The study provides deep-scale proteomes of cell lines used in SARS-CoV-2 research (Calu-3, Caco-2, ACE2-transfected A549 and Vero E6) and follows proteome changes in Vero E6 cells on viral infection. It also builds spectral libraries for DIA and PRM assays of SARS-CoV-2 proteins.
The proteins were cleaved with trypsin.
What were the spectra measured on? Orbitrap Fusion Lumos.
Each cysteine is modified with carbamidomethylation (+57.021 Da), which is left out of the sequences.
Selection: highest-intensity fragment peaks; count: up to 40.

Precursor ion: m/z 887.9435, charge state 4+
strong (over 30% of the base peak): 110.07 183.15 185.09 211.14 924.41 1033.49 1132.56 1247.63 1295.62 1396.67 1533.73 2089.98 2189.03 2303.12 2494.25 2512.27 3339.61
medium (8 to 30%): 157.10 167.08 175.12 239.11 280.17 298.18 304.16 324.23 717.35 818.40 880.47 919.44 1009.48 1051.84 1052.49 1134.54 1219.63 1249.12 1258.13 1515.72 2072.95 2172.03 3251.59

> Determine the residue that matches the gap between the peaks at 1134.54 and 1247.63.
The spacing of 113.09 matches leucine or isoleucine (L/I), whose residue mass is 113.08.

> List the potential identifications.
LPSVGEESTHPLLVAEEQVHTYVNTTGVQEER
Estimated confidence: firm, 99%
Competing matches: -

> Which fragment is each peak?
y1 at 175.12 | y2 at 304.16 | y6 at 717.35 | y7 at 818.40 | y8 at 919.44 | y9 at 1033.49 | y10 at 1132.56 | y11 at 1295.62 | y12 at 1396.67 | y13 at 1533.73 | y18 at 2089.98 | y19 at 2189.03 | y22 at 2512.27 | y29 at 3251.59 | b2 at 211.14 | b3 at 298.18 | b11 at 1134.54 | b12 at 1247.63 | y13-H2O at 1515.72 | y18-NH3 at 2072.95 | y19-NH3 at 2172.03 | y22-H2O at 2494.25 | b3-H2O at 280.17 | a2 at 183.15 | a12 at 1219.63 | int. VG at 157.10 | int. PS-H2O at 167.08 | int. PS at 185.09 | int. TH at 239.11 | int. PLL at 324.23 | imm(H) at 110.07